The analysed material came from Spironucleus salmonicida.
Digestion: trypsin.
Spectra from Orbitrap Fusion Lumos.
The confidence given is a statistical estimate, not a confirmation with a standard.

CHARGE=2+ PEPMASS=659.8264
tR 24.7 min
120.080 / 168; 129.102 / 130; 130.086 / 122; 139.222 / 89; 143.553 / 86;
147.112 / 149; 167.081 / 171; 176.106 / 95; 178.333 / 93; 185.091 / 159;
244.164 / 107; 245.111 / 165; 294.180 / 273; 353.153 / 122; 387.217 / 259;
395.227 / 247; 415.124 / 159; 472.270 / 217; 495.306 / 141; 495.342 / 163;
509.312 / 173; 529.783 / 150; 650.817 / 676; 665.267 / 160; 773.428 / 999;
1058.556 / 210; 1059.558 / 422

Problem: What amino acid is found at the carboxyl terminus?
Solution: K, lysine.

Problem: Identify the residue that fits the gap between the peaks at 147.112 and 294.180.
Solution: The observed gap, 147.068, agrees with the residue mass of phenylalanine (F), 147.068.

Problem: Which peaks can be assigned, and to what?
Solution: 120.08 [imm(F)]; 129.10 [y1-H2O+]; 130.09 [y1-NH3+]; 147.11 [y1+]; 294.18 [y2+]; 387.22 [y6++]; 395.23 [y3+]; 415.12 [b4-H2O+]; 472.27 [y8++]; 529.78 [y9++]; 650.82 [p-H2O++]; 665.27 [b6-H2O+]; 773.43 [y6+]; 1058.56 [y9+]

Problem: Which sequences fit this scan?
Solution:
  EMDGIHQLTFK (prob. 0.99)

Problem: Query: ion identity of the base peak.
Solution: The signal at m/z 773.428 is annotated y6+: the last 6 residues (HQLTFK), charge 1+.

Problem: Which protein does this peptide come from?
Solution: Actin (SS50377_15845, V6LIA4), residues 271 to 281.